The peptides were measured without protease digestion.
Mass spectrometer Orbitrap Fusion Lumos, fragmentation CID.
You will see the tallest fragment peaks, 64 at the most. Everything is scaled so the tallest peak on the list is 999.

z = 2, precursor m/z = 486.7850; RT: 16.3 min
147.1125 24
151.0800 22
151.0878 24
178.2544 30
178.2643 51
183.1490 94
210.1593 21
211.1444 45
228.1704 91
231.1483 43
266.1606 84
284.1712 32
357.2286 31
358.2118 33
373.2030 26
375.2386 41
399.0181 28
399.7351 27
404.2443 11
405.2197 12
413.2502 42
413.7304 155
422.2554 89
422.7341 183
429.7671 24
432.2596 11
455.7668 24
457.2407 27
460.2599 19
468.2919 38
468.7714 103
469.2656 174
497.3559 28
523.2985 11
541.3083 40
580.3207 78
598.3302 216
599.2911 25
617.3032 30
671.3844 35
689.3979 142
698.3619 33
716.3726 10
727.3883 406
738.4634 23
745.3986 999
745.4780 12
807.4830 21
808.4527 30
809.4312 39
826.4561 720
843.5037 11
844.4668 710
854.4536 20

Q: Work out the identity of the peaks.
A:
- y1, 147.1125
- y2, 284.1712
- y5, 541.3083
- y6, 598.3302
- y7, 745.3986
- y7^2, 373.2030
- y8, 844.4668
- y8^2, 422.7341
- b2, 228.1704
- b3, 375.2386
- b4, 432.2596
- b7, 689.3979
- b8, 826.4561
- b8^2, 413.7304
- y2-H2O, 266.1606
- y5-H2O, 523.2985
- y6-H2O, 580.3207
- y7-H2O, 727.3883
- b2-H2O, 210.1593
- b2-NH3, 211.1444
- b3-H2O, 357.2286
- b3-NH3, 358.2118
- b7-H2O, 671.3844
- b8-H2O, 808.4527
- b8-NH3, 809.4312
- b8-NH3^2, 405.2197

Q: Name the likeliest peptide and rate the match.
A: KVFGGTVHK (confident, 99%)

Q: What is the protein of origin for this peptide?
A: GMP synthase [glutamine-hydrolyzing] (GMPS, P49915), residues 112 to 120.

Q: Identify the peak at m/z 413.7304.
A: The ion b8^2 accounts for m/z 413.7304: the first 8 residues (KVFGGTVH), charge 2+.

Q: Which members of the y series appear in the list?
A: y1, y2, y5, y6, y7 and y8.

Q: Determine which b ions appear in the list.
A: b2, b3, b4, b7 and b8.